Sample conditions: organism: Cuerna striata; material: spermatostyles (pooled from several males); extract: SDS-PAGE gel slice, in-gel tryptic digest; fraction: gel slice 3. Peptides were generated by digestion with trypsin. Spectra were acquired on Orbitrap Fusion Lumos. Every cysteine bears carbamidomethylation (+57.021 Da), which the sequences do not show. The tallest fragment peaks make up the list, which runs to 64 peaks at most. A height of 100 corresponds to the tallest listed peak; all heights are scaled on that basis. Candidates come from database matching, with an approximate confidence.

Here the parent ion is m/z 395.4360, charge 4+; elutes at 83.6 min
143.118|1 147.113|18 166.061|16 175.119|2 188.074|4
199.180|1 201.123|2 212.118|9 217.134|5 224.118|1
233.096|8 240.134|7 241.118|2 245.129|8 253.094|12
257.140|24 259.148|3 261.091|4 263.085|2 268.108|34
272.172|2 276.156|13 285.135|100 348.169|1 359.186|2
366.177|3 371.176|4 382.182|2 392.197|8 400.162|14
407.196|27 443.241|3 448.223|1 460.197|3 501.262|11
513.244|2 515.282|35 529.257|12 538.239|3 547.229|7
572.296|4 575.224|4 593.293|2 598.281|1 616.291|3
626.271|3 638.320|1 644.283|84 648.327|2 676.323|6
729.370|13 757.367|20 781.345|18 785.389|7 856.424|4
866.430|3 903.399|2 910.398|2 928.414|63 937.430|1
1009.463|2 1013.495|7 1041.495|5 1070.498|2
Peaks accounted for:
y1 +K 147.113
y2 +E 276.156
y3 +M 407.196
y4 +M 538.239
y7 +HDL 903.399
b2 +FH 285.135
b4 +PF 529.257
b5 +F 676.323
b7 +HD 928.414
b8 +L 1041.495
b7-H2O 910.398
a2 257.140
a4 501.262
a5 648.327
a8 1013.495
int PF-CO 217.134
int ME-CO 233.096
int PF 245.129
int HD 253.094
int ME 261.091
int HDL 366.177
int PFF 392.197
int FHD 400.162
int FHDL 513.244
int FFHD 547.229
int PFFHD 644.283
int PFFHDL 757.367
Candidate peptides:
  FHPFFHDLMMEK	confident
Intensity explained: 69%
Measured neutral mass: 1577.715 Da
Order taken from the database: F1-H2, P3-F4, H6-D7